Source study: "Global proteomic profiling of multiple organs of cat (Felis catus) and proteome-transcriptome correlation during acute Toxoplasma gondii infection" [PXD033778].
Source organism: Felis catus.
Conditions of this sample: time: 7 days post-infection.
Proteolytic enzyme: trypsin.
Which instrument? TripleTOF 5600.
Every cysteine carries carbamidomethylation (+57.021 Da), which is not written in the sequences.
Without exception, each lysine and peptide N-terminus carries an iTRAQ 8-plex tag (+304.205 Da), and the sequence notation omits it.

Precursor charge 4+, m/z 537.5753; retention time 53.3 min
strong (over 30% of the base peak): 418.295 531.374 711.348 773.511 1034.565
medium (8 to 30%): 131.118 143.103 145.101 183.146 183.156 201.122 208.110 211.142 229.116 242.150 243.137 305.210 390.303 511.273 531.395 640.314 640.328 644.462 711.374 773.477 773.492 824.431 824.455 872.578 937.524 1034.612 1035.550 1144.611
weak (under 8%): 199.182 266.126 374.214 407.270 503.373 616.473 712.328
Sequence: ILIEVLQPLIAEHQAR (firm)
PTMs: only the fixed ones | Monoisotopic mass: 2146.2781 Da | Precursor error: -2.8 ppm | Share of listed intensity explained: 71% | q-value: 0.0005 | From protein: Tryptophan--tRNA ligase, cytoplasmic (WARS1, A0ABI7XNA1) | Position in protein: 438-453 | Protein's organism: Felis catus | Measured neutral mass: 2146.272 Da | Order not fixed by the main ion series: L6-Q7, Q14-R16
Assigned peaks: internal EV-28 201.122, internal PL 211.142, internal EV 229.116, internal LQ 242.150, tag ion 305.210, y3 374.214, a1 390.303, b1 418.295, y4 511.273, b2 531.374, a3 616.473, y5 640.314, b3 644.462, y6 711.348, b4 773.511, y7 824.431, b5 872.578, y8 937.524, y9 1034.565, y10-18 1144.611